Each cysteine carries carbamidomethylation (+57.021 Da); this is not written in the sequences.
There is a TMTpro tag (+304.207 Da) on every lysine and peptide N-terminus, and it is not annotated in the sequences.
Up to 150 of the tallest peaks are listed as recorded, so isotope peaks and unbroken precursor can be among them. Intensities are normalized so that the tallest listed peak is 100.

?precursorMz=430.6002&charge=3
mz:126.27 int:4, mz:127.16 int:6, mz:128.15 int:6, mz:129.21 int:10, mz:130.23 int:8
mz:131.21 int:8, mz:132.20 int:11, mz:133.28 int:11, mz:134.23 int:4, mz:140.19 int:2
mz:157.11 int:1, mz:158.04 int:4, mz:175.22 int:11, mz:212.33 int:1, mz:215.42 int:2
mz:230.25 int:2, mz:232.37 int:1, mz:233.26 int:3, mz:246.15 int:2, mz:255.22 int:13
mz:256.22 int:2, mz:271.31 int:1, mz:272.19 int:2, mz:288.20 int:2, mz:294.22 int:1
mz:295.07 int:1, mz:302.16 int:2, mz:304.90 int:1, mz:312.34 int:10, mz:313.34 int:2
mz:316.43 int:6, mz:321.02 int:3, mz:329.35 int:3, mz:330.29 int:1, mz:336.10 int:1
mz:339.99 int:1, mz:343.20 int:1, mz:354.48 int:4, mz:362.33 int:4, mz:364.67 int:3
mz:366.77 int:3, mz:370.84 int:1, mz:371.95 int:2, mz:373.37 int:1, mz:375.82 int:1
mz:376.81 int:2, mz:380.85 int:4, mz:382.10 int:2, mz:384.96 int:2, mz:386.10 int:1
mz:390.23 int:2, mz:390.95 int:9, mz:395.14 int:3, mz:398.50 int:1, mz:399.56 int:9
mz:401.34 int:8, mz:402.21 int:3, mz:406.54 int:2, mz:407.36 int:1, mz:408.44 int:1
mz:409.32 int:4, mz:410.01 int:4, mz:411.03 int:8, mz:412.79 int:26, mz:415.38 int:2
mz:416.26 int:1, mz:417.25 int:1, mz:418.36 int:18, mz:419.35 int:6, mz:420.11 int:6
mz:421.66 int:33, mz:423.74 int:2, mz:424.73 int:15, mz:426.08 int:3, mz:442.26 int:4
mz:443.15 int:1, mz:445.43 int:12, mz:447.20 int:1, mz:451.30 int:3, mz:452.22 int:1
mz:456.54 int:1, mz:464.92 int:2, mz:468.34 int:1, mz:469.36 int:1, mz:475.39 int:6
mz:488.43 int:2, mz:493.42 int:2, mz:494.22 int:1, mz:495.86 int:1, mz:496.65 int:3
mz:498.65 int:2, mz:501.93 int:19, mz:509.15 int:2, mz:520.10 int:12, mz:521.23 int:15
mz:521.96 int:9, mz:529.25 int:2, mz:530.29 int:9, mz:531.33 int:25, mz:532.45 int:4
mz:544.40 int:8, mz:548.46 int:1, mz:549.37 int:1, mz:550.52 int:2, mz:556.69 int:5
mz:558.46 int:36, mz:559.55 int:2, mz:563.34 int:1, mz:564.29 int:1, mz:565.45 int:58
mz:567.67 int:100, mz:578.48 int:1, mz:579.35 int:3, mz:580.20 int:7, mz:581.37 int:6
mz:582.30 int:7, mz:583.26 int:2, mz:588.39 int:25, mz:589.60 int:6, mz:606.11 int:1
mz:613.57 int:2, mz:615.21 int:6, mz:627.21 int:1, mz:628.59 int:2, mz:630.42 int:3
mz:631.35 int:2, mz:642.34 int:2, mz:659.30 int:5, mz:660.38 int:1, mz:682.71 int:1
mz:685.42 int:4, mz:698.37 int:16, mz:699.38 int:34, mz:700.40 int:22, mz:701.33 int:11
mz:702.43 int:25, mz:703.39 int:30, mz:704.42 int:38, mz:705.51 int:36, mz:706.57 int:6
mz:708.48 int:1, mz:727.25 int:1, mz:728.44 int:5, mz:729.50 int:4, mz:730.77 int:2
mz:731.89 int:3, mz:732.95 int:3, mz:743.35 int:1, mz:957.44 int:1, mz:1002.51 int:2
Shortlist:
- GLREEIIR - 0.45
- GLREEILR - 0.45
I/L variants: identical fragment masses.
Measured neutral mass: 1288.779 Da
Fragment matches (first sequence): 175.22 = y1; 288.20 = y2; 362.33 = b1; 380.85 = b4 2+; 401.34 = y3; 402.21 = y3 13C; 424.73 = parent-H2O 3+; 445.43 = b5 2+; 475.39 = b2; 501.93 = b6 2+; 530.29 = y4; 558.46 = b7 2+; 659.30 = y5; 660.38 = y5 13C; 1002.51 = b6

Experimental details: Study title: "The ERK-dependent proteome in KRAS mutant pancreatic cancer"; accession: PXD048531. The sample material stems from Homo sapiens. Conditions of this sample: material: cultured cells; health: pancreatic ductal adenocarcinoma (KRAS mutant); extract: total peptides (global proteome); multiplexed conditions: SCH772984 1 uM vs vehicle (DMSO), 1 h and 24 h; fraction: 15. The digest was prepared with trypsin. Fragmentation by CID; spectra measured on Orbitrap Fusion Lumos. Expect fragment mass errors of up to 0.5 m/z.